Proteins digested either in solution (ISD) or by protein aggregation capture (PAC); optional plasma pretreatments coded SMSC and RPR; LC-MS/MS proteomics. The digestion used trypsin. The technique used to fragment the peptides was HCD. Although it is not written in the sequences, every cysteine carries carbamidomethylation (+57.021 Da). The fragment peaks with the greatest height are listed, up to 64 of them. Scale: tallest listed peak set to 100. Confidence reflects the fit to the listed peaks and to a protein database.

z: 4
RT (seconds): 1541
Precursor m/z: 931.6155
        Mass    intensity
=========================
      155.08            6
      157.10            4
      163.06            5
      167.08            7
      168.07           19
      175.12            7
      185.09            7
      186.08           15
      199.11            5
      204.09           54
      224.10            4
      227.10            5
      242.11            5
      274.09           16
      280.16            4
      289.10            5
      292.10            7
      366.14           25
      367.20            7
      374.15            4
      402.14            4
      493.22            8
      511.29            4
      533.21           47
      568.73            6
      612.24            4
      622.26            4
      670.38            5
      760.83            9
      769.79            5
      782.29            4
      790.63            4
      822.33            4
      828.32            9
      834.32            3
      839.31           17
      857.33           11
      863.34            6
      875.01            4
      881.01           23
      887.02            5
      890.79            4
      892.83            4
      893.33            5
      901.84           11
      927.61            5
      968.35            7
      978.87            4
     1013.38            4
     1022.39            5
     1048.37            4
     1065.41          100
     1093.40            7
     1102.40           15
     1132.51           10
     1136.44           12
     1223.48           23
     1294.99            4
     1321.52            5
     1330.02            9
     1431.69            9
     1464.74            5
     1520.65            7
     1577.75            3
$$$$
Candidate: QCPAHSHYELCGDSCPGSCPSLSAPEGCESACR (good)
Chemical formula: C146H223N47O56S6
Precursor error: -1.1 ppm
Cleavages seen: 14 of 32
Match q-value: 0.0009
Termini: one end was not made by the enzyme
Fragment annotation: 155.08 -> int PG, 157.10 -> int PS-CO, 167.08 -> int PS-H2O, 175.12 -> y1, 185.09 -> int PS, 199.11 -> int PE-CO, 224.10 -> int PGS-H2O, 227.10 -> int PE, 242.11 -> int PGS, 289.10 -> b2, 402.14 -> int SCPG, 493.22 -> y4, 533.21 -> y9^2, 568.73 -> y10^2, 612.24 -> y11^2, 622.26 -> y5, 760.83 -> y14^2, 769.79 -> b13-NH3^2, 782.29 -> y6, 839.31 -> y7, 863.34 -> b23^3, 887.02 -> b24^3, 892.83 -> b15-H2O^2, 893.33 -> b15-NH3^2, 901.84 -> b15^2, 968.35 -> y8, 978.87 -> b17^2, 1013.38 -> b18-H2O^2, 1022.39 -> b18^2, 1048.37 -> y9-NH3, 1065.41 -> y9, 1093.40 -> b9-NH3, 1102.40 -> b19^2, 1136.44 -> y10, 1223.48 -> y11, 1321.52 -> b24-NH3^2, 1330.02 -> b24^2, 1520.65 -> y14